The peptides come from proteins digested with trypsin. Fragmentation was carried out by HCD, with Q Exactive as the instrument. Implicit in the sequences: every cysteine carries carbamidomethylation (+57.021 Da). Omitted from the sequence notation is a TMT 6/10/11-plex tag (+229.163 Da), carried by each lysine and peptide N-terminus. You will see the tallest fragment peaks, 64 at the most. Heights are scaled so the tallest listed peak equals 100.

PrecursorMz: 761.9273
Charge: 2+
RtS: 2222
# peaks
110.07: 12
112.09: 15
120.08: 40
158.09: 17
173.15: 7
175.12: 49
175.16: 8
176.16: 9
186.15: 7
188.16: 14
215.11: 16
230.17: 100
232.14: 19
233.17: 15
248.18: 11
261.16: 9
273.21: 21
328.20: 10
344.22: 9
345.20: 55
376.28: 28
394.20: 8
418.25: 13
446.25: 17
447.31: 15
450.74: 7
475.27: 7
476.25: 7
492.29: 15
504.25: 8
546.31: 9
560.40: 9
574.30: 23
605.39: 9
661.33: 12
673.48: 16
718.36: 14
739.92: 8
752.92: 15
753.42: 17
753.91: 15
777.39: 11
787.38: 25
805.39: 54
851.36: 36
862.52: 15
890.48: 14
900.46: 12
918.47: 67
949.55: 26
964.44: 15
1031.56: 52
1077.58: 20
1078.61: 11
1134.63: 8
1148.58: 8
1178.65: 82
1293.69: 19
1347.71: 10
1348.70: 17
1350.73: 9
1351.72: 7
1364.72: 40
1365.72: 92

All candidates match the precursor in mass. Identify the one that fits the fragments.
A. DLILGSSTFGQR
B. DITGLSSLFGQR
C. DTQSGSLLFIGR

The answer is DTQSGSLLFIGR, option C. Per candidate, the matched b and y ions number 4 for A, 4 for B and 15 for C.

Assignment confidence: firm
Peaks accounted for:
175.12  y1
232.14  y2
492.29  y4
605.39  y5
862.52  y8
949.55  y9
1178.65  y11
345.20  b1
446.25  b2
574.30  b3
661.33  b4
718.36  b5
805.39  b6
918.47  b7
1031.56  b8
158.09  y1-NH3
215.11  y2-NH3
328.20  y3-NH3
787.38  b6-H2O
900.46  b7-H2O
418.25  a2
546.31  a3
777.39  a6
890.48  a7
752.92  prec-H2O^2
753.42  prec-NH3^2
233.17  int(LF-CO)
261.16  int(LF)
112.09  R-NH3 immonium
120.08  F immonium
230.17  intact tag